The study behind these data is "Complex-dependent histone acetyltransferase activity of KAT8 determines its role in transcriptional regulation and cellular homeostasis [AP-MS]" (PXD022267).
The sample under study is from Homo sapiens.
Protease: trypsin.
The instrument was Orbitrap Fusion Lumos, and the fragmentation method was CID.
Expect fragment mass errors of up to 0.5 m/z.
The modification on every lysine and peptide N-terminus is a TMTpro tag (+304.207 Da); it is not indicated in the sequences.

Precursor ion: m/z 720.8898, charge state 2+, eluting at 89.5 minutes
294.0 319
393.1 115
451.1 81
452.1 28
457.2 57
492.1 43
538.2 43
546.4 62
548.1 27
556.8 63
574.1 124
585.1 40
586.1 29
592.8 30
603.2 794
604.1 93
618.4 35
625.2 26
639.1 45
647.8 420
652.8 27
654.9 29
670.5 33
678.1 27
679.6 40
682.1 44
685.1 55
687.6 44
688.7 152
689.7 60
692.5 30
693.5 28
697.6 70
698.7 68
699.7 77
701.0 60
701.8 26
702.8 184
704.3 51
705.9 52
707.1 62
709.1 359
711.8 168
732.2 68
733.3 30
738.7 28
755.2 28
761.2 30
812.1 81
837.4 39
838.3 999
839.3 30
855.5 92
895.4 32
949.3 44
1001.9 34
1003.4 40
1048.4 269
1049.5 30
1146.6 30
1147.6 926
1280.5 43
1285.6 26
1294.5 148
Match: QLYEPLVM[+15.9949]Q, probability 99%
Molecular formula: C59[13C]7H106N12[15N]2O19S
Calculated monoisotopic mass: 1439.7655 Da
Mass error: -0.3 ppm
Share of listed intensity explained: 62%
Source protein: DNA-dependent protein kinase catalytic subunit (PRKDC, P78527)
Protein positions: 982-990
Residues whose order the peaks leave open: Q1-L2, P5-L6
Labelled peaks:
- y2+, 294.0
- y3+, 393.1
- y5+, 603.2
- y6+, 732.2
- y7+, 895.4
- b2+, 546.4
- b3+, 709.1
- b4+, 838.3
- b6+, 1048.4
- b7+, 1147.6
- b8+, 1294.5
- b3-NH3+, 692.5
- prec-H2O++, 711.8
- y5+ iso1, 604.1
- y6+ iso1, 733.3
- b4+ iso1, 839.3
- b6+ iso1, 1049.5